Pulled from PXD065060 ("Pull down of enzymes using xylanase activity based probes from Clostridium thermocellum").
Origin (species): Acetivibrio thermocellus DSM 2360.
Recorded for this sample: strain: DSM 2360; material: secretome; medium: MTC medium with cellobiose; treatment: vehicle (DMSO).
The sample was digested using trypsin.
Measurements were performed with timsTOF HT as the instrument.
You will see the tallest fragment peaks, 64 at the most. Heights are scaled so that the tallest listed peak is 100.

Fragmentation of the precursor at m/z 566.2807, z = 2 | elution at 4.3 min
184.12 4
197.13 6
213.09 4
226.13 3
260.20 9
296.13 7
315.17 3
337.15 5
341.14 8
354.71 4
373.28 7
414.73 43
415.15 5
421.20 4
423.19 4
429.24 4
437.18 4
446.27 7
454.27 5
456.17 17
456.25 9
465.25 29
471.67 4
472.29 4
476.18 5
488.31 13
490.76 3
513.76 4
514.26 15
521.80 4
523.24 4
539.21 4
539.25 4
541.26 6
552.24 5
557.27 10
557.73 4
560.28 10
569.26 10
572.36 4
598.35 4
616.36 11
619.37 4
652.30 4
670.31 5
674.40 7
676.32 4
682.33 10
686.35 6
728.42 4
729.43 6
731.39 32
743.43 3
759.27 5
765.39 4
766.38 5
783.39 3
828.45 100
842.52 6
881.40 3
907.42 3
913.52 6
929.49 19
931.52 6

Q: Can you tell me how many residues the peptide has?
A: Residue count: 10.

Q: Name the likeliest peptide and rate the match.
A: SDTPDQDLLK
Chance of being right: 99%
Alternatives: none found

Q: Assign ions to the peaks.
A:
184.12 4 ?
197.13 6 ?
213.09 4 int(PD)
226.13 3 ?
260.20 9 y2
296.13 7 ?
315.17 3 ?
337.15 5 ?
341.14 8 ?
354.71 4 ?
373.28 7 y3
414.73 43 y7(2+)
415.15 5 ?
421.20 4 ?
423.19 4 ?
429.24 4 ?
437.18 4 ?
446.27 7 ?
454.27 5 ?
456.17 17 int(PDQD)
456.25 9 y8-H2O(2+)
465.25 29 y8(2+)
471.67 4 ?
472.29 4 ?
476.18 5 ?
488.31 13 y4
490.76 3 ?
513.76 4 y9-H2O(2+)
514.26 15 ?
521.80 4 ?
523.24 4 ?
539.21 4 ?
539.25 4 ?
541.26 6 ?
552.24 5 ?
557.27 10 prec-H2O(2+)
557.73 4 ?
560.28 10 ?
569.26 10 int(PDQDL)
572.36 4 ?
598.35 4 y5-H2O
616.36 11 y5
619.37 4 ?
652.30 4 ?
670.31 5 ?
674.40 7 ?
676.32 4 ?
682.33 10 ?
686.35 6 ?
728.42 4 ?
729.43 6 ?
731.39 32 y6
743.43 3 ?
759.27 5 b7
765.39 4 ?
766.38 5 ?
783.39 3 ?
828.45 100 y7
842.52 6 ?
881.40 3 ?
907.42 3 ?
913.52 6 ?
929.49 19 y8
931.52 6 ?

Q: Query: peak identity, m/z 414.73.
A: Peak at m/z 414.73, assigned y7(2+): the last 7 residues (PDQDLLK), charge 2+.

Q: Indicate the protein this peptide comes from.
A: Extracellular solute-binding protein family 1 (Cthe_1020, A3DE73), residues 60 to 69.

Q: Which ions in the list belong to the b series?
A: b7.